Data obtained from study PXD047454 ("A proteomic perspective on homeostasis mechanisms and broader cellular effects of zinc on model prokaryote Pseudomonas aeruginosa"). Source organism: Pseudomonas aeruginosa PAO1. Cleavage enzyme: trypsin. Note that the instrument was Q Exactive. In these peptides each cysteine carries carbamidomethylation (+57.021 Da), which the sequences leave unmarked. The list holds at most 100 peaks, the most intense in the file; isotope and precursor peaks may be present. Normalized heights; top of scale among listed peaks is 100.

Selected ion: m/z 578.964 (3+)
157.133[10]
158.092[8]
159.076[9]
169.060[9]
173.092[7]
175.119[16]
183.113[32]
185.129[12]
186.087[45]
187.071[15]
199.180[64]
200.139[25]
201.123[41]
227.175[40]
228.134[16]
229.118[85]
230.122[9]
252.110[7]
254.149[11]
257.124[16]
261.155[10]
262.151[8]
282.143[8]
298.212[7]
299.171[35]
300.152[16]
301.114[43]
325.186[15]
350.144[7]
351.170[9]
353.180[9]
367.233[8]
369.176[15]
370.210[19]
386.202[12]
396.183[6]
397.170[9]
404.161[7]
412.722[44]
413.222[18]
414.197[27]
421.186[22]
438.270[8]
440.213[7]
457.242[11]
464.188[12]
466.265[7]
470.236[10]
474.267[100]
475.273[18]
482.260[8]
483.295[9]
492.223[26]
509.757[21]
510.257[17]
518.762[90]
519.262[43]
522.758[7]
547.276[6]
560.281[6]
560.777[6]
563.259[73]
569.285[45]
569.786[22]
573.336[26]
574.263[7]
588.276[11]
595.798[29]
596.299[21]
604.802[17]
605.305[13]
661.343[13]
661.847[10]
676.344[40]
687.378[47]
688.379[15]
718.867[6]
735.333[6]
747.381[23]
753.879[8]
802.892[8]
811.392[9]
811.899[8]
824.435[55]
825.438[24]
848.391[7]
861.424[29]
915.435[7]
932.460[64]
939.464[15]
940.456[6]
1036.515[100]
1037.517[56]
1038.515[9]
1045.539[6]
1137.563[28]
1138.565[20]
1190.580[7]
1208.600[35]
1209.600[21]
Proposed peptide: IDANIATPDHNVPTTR, very strong
Share of listed intensity explained: 71%
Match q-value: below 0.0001
Source protein: 3-isopropylmalate dehydratase large subunit (leuC, Q9HZA3)
Taxon: Pseudomonas aeruginosa
Observed mass: 1733.870 Da
Peak labels: y(1) at 175.119; y(4) at 474.267; y(5) at 573.336; y(6) at 687.378; y(7) at 824.435; y(7)++ at 412.722; y(8) at 939.464; y(8)++ at 470.236; y(9) at 1036.515; y(9)++ at 518.762; y(10) at 1137.563; y(10)++ at 569.285; y(11) at 1208.600; y(11)++ at 604.802; y(12)++ at 661.343; y(14)++ at 753.879; y(15)++ at 811.392; b(2) at 229.118; b(3) at 300.152; b(4) at 414.197; y(1)-NH3 at 158.092; y(4)-NH3 at 457.242; y(9)-H2O++ at 509.757; y(10)-H2O++ at 560.281; y(11)-H2O at 1190.580; y(11)-H2O++ at 595.798; y(15)-NH3++ at 802.892; b(3)-H2O at 282.143; b(4)-H2O at 396.183; b(4)-NH3 at 397.170; a(2) at 201.123; a(4) at 386.202; int(IA-CO) at 157.133; int(DA-CO) at 159.076; int(AT) at 173.092; int(IA) at 185.129; int(AN) at 186.087; int(DA) at 187.071; int(NI-CO) at 200.139; int(NI) at 228.134; int(HN) at 252.110; int(ANI) at 299.171; int(DAN) at 301.114; int(PDH) at 350.144; int(ANIA) at 370.210; int(PDHN) at 464.188; b(2) M+1 at 230.122; y(7)++ M+1 at 413.222; y(4) M+1 at 475.273; y(9)-H2O++ M+1 at 510.257; y(9)++ M+1 at 519.262; y(10)-H2O++ M+1 at 560.777; y(10)++ M+1 at 569.786; y(11)-H2O++ M+1 at 596.299; y(11)++ M+1 at 605.305; y(12)++ M+1 at 661.847; y(6) M+1 at 688.379; y(15)++ M+1 at 811.899; y(7) M+1 at 825.438; y(9) M+1 at 1037.517; y(9) M+2 at 1038.515; y(10) M+1 at 1138.565; y(11) M+1 at 1209.600
Looks chimeric with: LLANAIAACNK, 2+, precursor 579.82. Ions: b(2) at 227.175; y(2) at 261.155; b(3) at 298.212; y(3) at 421.186; b(5) at 483.295; y(4) at 492.223; y(5) at 563.259; y(6) at 676.344; y(7) at 747.381; y(8) at 861.424; y(9) at 932.460; y(10) at 1045.539